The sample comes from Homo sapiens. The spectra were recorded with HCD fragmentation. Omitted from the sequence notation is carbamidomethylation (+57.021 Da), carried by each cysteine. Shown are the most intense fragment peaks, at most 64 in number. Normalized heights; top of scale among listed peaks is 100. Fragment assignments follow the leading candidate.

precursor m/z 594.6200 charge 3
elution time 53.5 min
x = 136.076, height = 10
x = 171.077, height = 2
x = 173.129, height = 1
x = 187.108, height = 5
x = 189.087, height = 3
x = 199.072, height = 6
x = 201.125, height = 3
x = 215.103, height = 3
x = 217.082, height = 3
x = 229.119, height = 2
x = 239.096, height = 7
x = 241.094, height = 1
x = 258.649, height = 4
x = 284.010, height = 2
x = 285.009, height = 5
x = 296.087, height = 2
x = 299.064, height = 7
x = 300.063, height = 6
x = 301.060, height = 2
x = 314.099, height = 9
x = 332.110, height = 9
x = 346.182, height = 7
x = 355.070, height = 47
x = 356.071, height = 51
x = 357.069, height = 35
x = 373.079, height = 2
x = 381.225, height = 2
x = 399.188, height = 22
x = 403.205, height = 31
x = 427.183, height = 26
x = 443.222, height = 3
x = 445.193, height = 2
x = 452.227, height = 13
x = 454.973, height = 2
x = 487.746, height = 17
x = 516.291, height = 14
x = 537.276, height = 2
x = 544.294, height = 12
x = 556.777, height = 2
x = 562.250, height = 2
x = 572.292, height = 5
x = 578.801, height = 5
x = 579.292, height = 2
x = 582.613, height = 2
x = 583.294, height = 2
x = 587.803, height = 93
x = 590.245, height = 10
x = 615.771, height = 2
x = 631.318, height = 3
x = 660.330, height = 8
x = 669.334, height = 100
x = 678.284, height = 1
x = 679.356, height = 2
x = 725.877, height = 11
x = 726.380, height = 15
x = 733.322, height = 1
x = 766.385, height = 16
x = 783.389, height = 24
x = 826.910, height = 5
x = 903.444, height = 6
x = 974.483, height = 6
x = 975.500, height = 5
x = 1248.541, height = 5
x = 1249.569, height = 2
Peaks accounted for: 346.182 -> y4; 403.205 -> y5 +G; 516.291 -> y6 +L; 258.649 -> y6++; 679.356 -> y7 +Y; 766.385 -> y8 +S; 903.444 -> y9 +H; 452.227 -> y9++; 974.483 -> y10 +A; 487.746 -> y10++; 587.803 -> y12++ +SL; 669.334 -> y13++ +Y; 725.877 -> y14++ +L; 783.389 -> y15++ +D; 826.910 -> y16++ +S; 217.082 -> b2 +ES; 332.110 -> b3 +D; 445.193 -> b4 +L; 443.222 -> y9-H2O++; 578.801 -> y12-H2O++; 579.292 -> y12-NH3++; 660.330 -> y13-H2O++; 199.072 -> b2-H2O; 314.099 -> b3-H2O; 427.183 -> b4-H2O; 590.245 -> b5-H2O; 189.087 -> a2; 173.129 -> internal SL-CO; 201.125 -> internal SL; 229.119 -> internal DL; 136.076 -> imm Y; 726.380 -> y14++ isotope
Candidate sequences:
1) ESDLYSLAHSYLGGGGR	near certain, 99%
Molecular formula: C77H116N22O27 | Calculated monoisotopic mass: 1780.8380 Da | Mass error: +0.1 ppm | Explained intensity: 65% | Bonds covered: 12 of 16 | Species: Homo sapiens | Order taken from the database: S6-L7, G14-R17